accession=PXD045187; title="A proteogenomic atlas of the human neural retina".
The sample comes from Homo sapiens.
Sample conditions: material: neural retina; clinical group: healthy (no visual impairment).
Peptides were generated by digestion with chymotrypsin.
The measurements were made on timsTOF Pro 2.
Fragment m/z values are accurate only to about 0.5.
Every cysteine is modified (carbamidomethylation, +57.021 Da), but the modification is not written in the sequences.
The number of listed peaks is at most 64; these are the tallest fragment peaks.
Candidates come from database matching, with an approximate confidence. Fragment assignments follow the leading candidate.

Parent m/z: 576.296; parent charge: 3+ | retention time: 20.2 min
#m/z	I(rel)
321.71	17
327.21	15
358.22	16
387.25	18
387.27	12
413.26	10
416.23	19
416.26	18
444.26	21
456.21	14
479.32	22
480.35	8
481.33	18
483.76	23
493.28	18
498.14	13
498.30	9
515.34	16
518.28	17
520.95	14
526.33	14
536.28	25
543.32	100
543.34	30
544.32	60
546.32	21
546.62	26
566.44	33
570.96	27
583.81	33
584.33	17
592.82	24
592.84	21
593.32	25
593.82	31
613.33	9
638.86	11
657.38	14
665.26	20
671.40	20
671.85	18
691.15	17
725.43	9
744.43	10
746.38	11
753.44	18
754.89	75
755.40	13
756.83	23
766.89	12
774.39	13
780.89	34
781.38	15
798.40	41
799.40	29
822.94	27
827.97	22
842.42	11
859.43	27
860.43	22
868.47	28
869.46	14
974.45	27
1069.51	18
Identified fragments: 387.25 is y4 | 657.38 is y6 +NR | 744.43 is y7 +S | 859.43 is y8 +D | 974.45 is y9 +D | 691.15 is y13^2 | 444.26 is b4 | 753.44 is b7 +VPL | 868.47 is b8 +D | 754.89 is b14^2 | 798.40 is b15^2 +S | 416.23 is a4 | 515.34 is a5 | 725.43 is a7 | 526.33 is y5-NH3 or b5-NH3 | 543.32 is y5 or b5 | 583.81 is b11-H2O^2 or y11-H2O^2 | 592.82 is y11^2 or b11^2 | 869.46 is b8 iso1
Candidates, best first:
1. KM[Oxidation]APVPLDDSNRPASL - 0.99
Modified residues: oxidation on M2 | Molecular formula: C73H123N21O25S | Calculated monoisotopic mass: 1725.8720 Da | Explained intensity: 37% | Bonds covered: 9 of 15 | Protein match: Bcl-2-associated transcription factor 1 (BCLAF1, Q9NYF8) | Species: Homo sapiens | Precursor neutral mass: 1725.866 Da | Stretches of unproven order: K1-A3, V5-L7, N11-R12, P13-A14